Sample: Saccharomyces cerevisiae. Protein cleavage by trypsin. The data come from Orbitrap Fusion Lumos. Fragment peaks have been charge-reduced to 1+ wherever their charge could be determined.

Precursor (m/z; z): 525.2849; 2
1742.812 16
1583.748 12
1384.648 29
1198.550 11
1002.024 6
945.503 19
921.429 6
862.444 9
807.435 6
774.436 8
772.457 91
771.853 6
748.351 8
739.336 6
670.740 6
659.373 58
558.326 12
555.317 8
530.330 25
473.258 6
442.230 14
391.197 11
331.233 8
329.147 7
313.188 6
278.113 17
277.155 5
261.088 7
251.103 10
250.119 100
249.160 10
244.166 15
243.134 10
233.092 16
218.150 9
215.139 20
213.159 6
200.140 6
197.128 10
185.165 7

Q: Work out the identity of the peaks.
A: {"200.140": "y2-H2O", "215.139": "internal LE-CO", "218.150": "y2", "243.134": "internal LE", "249.160": "internal YL-CO", "250.119": "a2", "261.088": "b2-NH3", "277.155": "internal YL", "278.113": "b2", "313.188": "internal AQI", "329.147": "internal EAQ", "331.233": "y3", "391.197": "b3", "442.230": "internal LEAQ", "530.330": "y5", "659.373": "y6", "772.457": "y7"}

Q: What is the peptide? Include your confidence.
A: NYLEAQIAK (99%)

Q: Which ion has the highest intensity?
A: Peak at m/z 250.119, assigned a2: the first 2 residues (NY), charge 1+, minus CO.

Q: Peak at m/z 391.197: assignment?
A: The peak at m/z 391.197 is b3: the first 3 residues (NYL), charge 1+.